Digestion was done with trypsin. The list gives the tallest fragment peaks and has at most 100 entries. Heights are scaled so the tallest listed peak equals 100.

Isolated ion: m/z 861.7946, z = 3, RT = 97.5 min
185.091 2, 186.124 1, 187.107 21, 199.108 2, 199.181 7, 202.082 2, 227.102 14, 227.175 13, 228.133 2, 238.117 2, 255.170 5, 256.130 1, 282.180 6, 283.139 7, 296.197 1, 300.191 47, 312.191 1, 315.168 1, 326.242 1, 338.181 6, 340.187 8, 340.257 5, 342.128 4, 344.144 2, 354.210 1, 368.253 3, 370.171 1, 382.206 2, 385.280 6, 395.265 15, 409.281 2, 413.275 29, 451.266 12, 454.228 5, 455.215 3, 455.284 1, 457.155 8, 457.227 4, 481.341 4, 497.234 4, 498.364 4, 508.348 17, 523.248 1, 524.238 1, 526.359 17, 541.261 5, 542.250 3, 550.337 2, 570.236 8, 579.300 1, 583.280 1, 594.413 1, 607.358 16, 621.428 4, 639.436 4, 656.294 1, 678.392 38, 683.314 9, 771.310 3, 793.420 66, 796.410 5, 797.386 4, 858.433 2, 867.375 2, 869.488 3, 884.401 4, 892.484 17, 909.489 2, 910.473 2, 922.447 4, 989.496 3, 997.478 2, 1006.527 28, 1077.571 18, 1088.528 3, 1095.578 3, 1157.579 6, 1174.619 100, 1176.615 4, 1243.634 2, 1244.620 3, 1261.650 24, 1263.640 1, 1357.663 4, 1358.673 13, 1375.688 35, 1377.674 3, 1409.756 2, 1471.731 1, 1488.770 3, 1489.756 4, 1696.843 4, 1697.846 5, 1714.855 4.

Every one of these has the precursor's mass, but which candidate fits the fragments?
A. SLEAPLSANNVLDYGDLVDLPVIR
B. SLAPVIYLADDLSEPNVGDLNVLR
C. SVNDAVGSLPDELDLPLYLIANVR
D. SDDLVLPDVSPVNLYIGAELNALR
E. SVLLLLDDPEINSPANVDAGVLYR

E. b and y ions matched in the spectrum: 1 for A, 0 for B, 1 for C, 0 for D and 22 for E.

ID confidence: 0.99
Peak labels: 185.091 [int(SP)], 187.107 [b2], 199.108 [int(PE-CO)], 199.181 [int(LL-CO)], 202.082 [int(NS)], 227.102 [int(PE)], 227.175 [int(LL)], 228.133 [int(IN)], 238.117 [int(SPA-H2O)], 256.130 [int(SPA)], 282.180 [b3-H2O], 283.139 [int(PAN)], 300.191 [b3], 315.168 [int(INS)], 326.242 [int(VLL)], 338.181 [y2], 340.187 [int(PEI)], 340.257 [int(LLL)], 342.128 [int(DPE)], 344.144 [int(LDD)], 370.171 [int(NSPA)], 382.206 [int(PANV)], 385.280 [a4], 395.265 [b4-H2O], 413.275 [b4], 451.266 [y3], 454.228 [int(PEIN)], 455.215 [int(DPEI)], 455.284 [int(LLLD)], 457.155 [int(DDPE)], 457.227 [int(LLDD)], 497.234 [int(PANVD)], 498.364 [a5], 508.348 [b5-H2O], 526.359 [b5], 541.261 [int(PEINS)], 550.337 [y4], 579.300 [y11-NH3^2], 607.358 [y5], 621.428 [b6-H2O], 639.436 [b6], 678.392 [y6], 793.420 [y7], 869.488 [b8], 892.484 [y8], 989.496 [y9-NH3], 1006.527 [y9], 1077.571 [y10], 1095.578 [b10], 1157.579 [y11-NH3], 1174.619 [y11], 1243.634 [y12-H2O], 1244.620 [y12-NH3], 1261.650 [y12], 1357.663 [y13-H2O], 1358.673 [y13-NH3], 1375.688 [y13], 1409.756 [b13], 1471.731 [y14-NH3], 1488.770 [y14], 1489.756 [b14-NH3], 1696.843 [y16-H2O], 1697.846 [y16-NH3], 1714.855 [y16]